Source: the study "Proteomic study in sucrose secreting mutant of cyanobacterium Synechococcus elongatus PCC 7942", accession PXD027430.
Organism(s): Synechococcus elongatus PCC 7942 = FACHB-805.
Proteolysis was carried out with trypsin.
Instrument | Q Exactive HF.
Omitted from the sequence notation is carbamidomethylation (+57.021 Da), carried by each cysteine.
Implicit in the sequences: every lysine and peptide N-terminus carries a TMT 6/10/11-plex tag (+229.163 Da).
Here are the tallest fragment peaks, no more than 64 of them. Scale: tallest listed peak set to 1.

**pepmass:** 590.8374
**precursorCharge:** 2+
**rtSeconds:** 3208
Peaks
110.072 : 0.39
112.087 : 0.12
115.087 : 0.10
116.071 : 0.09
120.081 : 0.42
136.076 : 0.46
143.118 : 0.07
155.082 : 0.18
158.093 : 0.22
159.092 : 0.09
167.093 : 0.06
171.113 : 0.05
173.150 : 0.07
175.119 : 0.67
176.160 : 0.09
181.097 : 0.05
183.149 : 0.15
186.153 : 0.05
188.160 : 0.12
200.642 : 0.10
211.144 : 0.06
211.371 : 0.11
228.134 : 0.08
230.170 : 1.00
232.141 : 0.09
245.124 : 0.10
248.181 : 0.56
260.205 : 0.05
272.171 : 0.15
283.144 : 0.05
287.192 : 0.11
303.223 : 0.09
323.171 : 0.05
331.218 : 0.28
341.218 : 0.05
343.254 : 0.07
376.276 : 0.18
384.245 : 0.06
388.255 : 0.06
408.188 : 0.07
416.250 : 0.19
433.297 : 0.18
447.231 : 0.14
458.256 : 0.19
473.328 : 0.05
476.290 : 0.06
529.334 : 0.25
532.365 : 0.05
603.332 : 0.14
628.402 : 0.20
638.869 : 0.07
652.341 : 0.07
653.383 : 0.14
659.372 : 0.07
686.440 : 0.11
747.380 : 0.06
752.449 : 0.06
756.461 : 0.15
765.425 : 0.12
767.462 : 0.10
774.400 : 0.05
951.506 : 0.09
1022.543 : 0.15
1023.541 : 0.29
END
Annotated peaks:
ion	m/z
intact tag	230.170
y1	175.119
Y immonium	136.076
b2	529.334
y1-NH3	158.093
b3	628.402
b1	416.250
b4	756.461
R-NH3 immonium	112.087
y6	765.425
y2-NH3	245.124
W immonium	159.092
y5	652.341
y3-NH3	408.188
a1	388.255
internal LVQ	341.218
Proposed peptide: WLVQYSR, 0.99
Formula: C53[13C]4H86N13[15N]O13
Cleavages seen: 5 of 6
Species: Synechococcus elongatus
Order not fixed by the main ion series: Y5-S6